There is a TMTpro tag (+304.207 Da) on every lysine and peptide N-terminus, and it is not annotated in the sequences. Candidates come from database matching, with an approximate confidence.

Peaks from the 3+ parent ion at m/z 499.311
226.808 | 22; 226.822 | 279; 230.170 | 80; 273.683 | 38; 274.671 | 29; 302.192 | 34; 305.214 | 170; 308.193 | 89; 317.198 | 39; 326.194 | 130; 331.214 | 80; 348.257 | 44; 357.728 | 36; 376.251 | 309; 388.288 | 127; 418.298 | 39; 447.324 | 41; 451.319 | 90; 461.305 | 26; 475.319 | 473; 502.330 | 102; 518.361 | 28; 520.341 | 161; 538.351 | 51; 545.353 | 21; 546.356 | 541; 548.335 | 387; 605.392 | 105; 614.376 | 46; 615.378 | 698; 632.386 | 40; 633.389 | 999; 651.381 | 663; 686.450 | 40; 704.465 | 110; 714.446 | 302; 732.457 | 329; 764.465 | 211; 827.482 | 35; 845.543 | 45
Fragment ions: 451.319 [y1], 520.341 [y2], 651.381 [y3], 326.194 [y3^2], 764.465 [y4], 376.251 [b1], 475.319 [b2], 546.356 [b3], 633.389 [b4], 732.457 [b5], 845.543 [b6], 502.330 [y2-H2O], 615.378 [b4-H2O], 714.446 [b5-H2O], 348.257 [a1], 447.324 [a2], 518.361 [a3], 605.392 [a4], 704.465 [a5], 305.214 [whole tag]
Proposed sequence: AVASVLMS(-h2o)K
ID confidence: 0.90
Molecular formula: C55[13C]14H120N12[15N]4O17S
Matched intensity: 78%
Neutral mass: 1494.911 Da

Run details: Cleaved with trypsin. MS/MS acquired on Orbitrap Fusion Lumos.